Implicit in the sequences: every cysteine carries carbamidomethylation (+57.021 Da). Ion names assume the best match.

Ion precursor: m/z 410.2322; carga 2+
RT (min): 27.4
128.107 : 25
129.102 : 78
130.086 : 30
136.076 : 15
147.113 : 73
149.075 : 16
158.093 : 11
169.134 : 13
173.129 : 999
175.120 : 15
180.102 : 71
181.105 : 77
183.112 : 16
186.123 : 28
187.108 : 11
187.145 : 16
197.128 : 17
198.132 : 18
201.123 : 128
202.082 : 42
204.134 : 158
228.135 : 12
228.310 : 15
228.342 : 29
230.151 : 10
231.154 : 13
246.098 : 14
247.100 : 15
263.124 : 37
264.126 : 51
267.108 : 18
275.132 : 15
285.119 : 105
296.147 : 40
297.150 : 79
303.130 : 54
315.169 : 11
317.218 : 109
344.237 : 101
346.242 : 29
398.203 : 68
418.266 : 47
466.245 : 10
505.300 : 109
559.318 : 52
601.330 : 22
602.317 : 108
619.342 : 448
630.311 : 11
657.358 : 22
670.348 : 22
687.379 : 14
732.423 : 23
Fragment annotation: 129.102 is y1-H2O | 130.086 is y1-NH3 | 147.113 is y1 | 173.129 is a2 | 183.112 is b2-H2O | 186.123 is y2-H2O | 187.108 is y2-NH3 | 201.123 is b2 | 202.082 is int. NS | 204.134 is y2 | 228.135 is int. LN | 285.119 is int. NST-H2O | 303.130 is int. NST | 315.169 is b3 | 317.218 is y3 | 418.266 is y4 | 505.300 is y5 | 601.330 is y6-H2O | 602.317 is y6-NH3 | 619.342 is y6 | 732.423 is y7
Proposed peptide: SLNSTIGK, 99%
Mods: none | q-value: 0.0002 | Protein's organism: Kingella kingae | Residues the ladder does not order: none

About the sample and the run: This sample is of Kingella kingae PYKK081 origin. The sample: strain: KK03; genotype: wild type; material: purified type IV pili; medium: chocolate agar. The digest was prepared with trypsin. Spectra from Orbitrap Exploris 480.